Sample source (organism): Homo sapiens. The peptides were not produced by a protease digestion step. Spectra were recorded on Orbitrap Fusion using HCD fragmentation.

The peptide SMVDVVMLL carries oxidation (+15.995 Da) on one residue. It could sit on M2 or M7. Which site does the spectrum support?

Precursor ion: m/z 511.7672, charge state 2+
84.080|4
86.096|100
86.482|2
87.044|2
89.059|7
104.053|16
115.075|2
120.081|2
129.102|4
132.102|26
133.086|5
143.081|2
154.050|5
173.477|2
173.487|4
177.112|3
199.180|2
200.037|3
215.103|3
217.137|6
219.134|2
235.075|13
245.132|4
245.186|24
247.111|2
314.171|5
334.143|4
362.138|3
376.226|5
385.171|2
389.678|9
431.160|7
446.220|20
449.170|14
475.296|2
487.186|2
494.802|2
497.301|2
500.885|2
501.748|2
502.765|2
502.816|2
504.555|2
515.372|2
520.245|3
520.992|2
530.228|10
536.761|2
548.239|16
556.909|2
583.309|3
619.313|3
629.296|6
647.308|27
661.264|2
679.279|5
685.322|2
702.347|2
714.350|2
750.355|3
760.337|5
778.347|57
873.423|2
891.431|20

The modification is placed on M2, which gives SM[+15.9949]VDVVMLL. Ion(s) b4 at 449.170, b5 at 548.239 and b6 at 647.308: match for M2, no match for M7.

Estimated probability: 99%
Interpreted peaks:
- 132.102: y1
- 245.186: y2
- 376.226: y3
- 475.296: y4
- 235.075: b2
- 334.143: b3
- 449.170: b4
- 548.239: b5
- 647.308: b6
- 778.347: b7
- 891.431: b8
- 385.171: b4-CH4SO
- 431.160: b4-H2O
- 530.228: b5-H2O
- 583.309: b6-CH4SO
- 629.296: b6-H2O
- 714.350: b7-CH4SO
- 760.337: b7-H2O
- 873.423: b8-H2O
- 520.245: a5
- 619.313: a6
- 750.355: a7
- 502.765: precursor-H2O++
- 215.103: int(VD)
- 217.137: int(ML-CO)
- 245.132: int(ML)
- 247.111: int(M[+15.9949]V)
- 314.171: int(VDV)
- 362.138: int(M[+15.9949]VD)
- 86.096: L/I immonium
- 104.053: M immonium